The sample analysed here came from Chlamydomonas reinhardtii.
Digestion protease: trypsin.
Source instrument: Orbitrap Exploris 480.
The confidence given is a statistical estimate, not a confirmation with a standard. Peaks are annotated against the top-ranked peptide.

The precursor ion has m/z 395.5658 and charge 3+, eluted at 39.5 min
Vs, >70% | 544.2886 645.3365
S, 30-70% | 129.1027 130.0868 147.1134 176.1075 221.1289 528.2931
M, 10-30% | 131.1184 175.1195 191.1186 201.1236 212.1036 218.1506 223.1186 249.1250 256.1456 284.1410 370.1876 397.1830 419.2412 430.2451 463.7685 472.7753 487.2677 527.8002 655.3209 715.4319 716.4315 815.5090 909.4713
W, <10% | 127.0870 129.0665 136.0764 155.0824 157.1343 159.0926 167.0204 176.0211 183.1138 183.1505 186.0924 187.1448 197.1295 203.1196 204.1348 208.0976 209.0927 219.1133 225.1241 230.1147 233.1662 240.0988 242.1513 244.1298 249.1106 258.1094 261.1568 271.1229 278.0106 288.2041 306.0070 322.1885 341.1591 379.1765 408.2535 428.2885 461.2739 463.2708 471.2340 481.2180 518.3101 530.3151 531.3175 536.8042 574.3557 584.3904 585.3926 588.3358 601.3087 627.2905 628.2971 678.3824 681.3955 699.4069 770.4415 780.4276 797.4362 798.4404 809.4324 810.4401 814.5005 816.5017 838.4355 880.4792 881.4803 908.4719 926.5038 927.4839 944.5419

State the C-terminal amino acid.
Lysine, K.

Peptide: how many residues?
10 residues.

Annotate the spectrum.
ion	m/z
y1+	147.1134
y2+	218.1506
y4+	428.2885
y5+	584.3904
y6+	715.4319
y7+	814.5005
b2+	242.1513
b5+	601.3087
y1-H2O+	129.1027
y1-NH3+	130.0868
y2-NH3+	201.1236
y8-H2O++	463.2708
b2-NH3+	225.1241

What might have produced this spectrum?
LQEVMRPLAK
Probability: 99%

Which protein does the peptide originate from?
Amine oxidase domain-containing protein (CHLRE_16g674950v5, A8J3K3), residues 170 to 179.

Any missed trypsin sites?
None were missed.

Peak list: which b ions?
b2 and b5.